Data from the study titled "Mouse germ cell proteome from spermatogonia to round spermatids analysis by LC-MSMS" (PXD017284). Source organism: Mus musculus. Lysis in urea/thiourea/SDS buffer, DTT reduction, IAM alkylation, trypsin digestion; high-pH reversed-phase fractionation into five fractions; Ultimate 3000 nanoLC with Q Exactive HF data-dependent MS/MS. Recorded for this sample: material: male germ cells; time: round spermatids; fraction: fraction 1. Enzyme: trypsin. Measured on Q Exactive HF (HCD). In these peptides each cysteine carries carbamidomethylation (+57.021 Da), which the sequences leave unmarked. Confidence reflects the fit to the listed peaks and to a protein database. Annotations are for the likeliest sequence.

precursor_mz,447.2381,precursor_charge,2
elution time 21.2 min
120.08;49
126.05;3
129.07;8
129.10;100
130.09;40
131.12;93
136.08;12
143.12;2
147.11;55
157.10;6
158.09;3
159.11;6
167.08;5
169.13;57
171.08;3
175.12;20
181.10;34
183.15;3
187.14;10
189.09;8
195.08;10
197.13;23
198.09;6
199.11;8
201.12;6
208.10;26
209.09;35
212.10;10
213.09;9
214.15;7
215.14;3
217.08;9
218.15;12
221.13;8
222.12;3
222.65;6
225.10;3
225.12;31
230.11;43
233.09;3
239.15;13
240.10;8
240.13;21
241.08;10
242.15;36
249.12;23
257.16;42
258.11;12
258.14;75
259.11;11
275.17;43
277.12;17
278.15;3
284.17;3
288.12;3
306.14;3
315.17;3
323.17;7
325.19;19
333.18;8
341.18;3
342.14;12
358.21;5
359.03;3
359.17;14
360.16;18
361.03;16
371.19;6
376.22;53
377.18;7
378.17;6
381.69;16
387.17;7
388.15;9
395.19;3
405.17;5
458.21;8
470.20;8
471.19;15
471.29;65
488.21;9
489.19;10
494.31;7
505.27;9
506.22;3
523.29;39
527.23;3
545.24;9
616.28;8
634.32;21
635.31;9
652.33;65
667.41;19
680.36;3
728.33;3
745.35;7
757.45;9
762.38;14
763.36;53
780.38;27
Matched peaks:
147.11  y1 +K
275.17  y2 +Q
376.22  y3 +T
523.29  y4 +F
652.33  y5 +E
780.38  y6 +Q
242.15  b2 +LQ
371.19  b3 +E
129.10  y1-H2O
130.09  y1-NH3
257.16  y2-H2O
258.14  y2-NH3
358.21  y3-H2O
505.27  y4-H2O
634.32  y5-H2O
762.38  y6-H2O
763.36  y6-NH3
381.69  y6-H2O++
225.12  b2-NH3
214.15  a2
360.16  internal EFT-H2O
378.17  internal EFT
506.22  internal QEFT
120.08  imm. F
Candidates:
1. LQEFTQK: high
Intensity explained: 47%
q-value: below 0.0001
From protein: Synaptonemal complex central element protein 2 (Syce2, Q505B8)
Location: 121-127
Species: Mus musculus
Neutral mass: 892.462 Da
Residues the ladder does not order: none